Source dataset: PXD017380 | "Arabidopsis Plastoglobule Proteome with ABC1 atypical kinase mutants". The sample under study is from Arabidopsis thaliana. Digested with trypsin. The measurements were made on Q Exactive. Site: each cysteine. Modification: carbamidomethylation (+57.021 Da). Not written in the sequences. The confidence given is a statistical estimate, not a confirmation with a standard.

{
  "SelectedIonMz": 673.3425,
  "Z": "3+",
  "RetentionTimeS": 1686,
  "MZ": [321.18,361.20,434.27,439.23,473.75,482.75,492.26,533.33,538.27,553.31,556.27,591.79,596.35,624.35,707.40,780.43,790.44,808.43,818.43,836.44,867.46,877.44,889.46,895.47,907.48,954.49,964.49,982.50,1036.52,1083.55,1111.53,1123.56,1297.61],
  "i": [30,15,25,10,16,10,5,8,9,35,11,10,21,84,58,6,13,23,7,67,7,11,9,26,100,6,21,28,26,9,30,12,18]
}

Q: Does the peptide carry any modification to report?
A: No.

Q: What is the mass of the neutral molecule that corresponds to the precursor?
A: 2017.006 Da, which is the difference m/z − 1.00728 multiplied by 3.

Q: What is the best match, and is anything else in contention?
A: GRPIEAPSSSEAESSVLSSK
Certainty: 0.99

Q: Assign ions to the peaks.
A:
321.18,y3
361.20,b7^2
434.27,y4
439.23,b9-18^2
482.75,b10-18^2
533.33,y5
553.31,b5
556.27,b11^2
591.79,b12^2
596.35,a6
624.35,b6
707.40,y7
790.44,b8-18
808.43,b8
818.43,y8-18
836.44,y8
877.44,b9-18
889.46,y9-18
895.47,b9
907.48,y9
964.49,b10-18
982.50,b10
1036.52,y10
1083.55,a11
1111.53,b11
1123.56,y11
1297.61,y13